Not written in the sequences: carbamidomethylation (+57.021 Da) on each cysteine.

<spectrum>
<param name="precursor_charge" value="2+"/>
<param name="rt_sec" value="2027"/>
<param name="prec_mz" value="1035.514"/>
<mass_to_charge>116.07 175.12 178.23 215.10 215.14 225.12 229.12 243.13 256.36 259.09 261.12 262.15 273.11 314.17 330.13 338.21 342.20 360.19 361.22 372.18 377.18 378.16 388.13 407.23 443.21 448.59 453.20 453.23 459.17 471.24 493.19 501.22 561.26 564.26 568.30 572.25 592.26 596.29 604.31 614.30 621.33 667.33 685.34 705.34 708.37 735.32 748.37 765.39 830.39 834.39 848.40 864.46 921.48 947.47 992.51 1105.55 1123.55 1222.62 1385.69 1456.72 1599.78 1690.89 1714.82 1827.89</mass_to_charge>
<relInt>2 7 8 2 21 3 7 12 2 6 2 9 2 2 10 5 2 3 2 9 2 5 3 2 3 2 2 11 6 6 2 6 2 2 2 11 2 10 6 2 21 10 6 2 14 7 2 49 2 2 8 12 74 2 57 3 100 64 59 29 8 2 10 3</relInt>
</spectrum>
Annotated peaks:
175.12 → y1
215.10 → internal E[Methyl]A
215.14 → a2
225.12 → b2-H2O
229.12 → internal LD
243.13 → b2
259.09 → internal DE[Methyl]
261.12 → internal PY
262.15 → y2
330.13 → internal DE[Methyl]A
338.21 → b3-H2O
342.20 → internal ILD
360.19 → internal PYV
361.22 → y3
372.18 → internal LDE[Methyl]
378.16 → internal E[Methyl]AY
443.21 → internal LDE[Methyl]A
453.23 → b4-H2O
471.24 → b4
493.19 → internal DE[Methyl]AY
596.29 → b5-H2O
604.31 → y5-NH3
614.30 → b5
621.33 → y5
667.33 → b6-H2O
685.34 → b6
708.37 → y6
748.37 → y7-NH3
765.39 → y7
830.39 → b7-H2O
848.40 → b7
864.46 → y8
921.48 → y9
947.47 → b8
992.51 → y10
1105.55 → y11-H2O
1123.55 → y11
1222.62 → y12
1385.69 → y13
1456.72 → y14
1599.78 → y15
1714.82 → y16
1827.89 → y17
What it could be:
- EILDE[Methyl]AYVMAGVGSPYVSR | 90%
Mods: methylation on E5
Monoisotopic mass: 2069.0139 Da
Cleavages seen: 16 of 18
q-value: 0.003
From protein: Receptor tyrosine-protein kinase erbB-2 (ERBB2, P04626)
Location: 766-784
Species: Homo sapiens
Measured neutral mass: 2069.013 Da
Order not fixed by the main ion series: E1-I2, P15-Y16

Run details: Sample: Homo sapiens. Experimental condition: material: ErbB2 immunoprecipitate, gel band. Digestion of the proteins employed trypsin. Acquired on Orbitrap Fusion with HCD.